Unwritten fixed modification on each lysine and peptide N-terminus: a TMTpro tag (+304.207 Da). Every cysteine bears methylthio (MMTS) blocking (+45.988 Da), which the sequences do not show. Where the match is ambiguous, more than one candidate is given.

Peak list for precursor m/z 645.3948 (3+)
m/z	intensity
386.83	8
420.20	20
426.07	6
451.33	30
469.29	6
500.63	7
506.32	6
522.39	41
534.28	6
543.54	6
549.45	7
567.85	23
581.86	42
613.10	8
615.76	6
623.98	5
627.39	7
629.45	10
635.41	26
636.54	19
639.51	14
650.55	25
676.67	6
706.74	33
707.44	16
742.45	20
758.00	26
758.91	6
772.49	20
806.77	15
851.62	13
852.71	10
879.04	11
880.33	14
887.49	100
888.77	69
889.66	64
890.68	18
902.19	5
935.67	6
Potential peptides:
#1 DKFYHLAK, secure, 99%
PTMs: only the fixed ones | Formula: C73[13C]21H147N15[15N]6O21 | Error: +1.0 ppm | Bonds covered: 6 of 7 | Source protein: pre-rRNA 2'-O-ribose RNA methyltransferase FTSJ3 (FTSJ3, Q8IY81) | Protein's organism: Homo sapiens | Residues the ladder does not order: K2-F3
Peak assignments: y_1 451.33 | y_2 522.39 | y_3 635.41 | y_4 772.49 | y_4²⁺ 386.83 | y_5 935.67 | y_7²⁺ 758.00 | b_1 420.20 | b_4²⁺ 581.86 | b_5²⁺ 650.55 | b_6²⁺ 706.74 | b_7²⁺ 742.45 | precursor-H2O³⁺ 639.51

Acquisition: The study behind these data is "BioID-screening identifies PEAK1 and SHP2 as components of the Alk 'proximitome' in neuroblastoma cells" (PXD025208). Source organism: Homo sapiens. Sample details: strain: neuroblastoma cell line expressing inducible ALK-BirA*; material: cells; extract: streptavidin pull-down of biotinylated proteins. enzyme=trypsin. Precursors were fragmented using CID; instrument: Orbitrap Fusion Lumos. The fragment scans are low resolution (about ±0.5 m/z).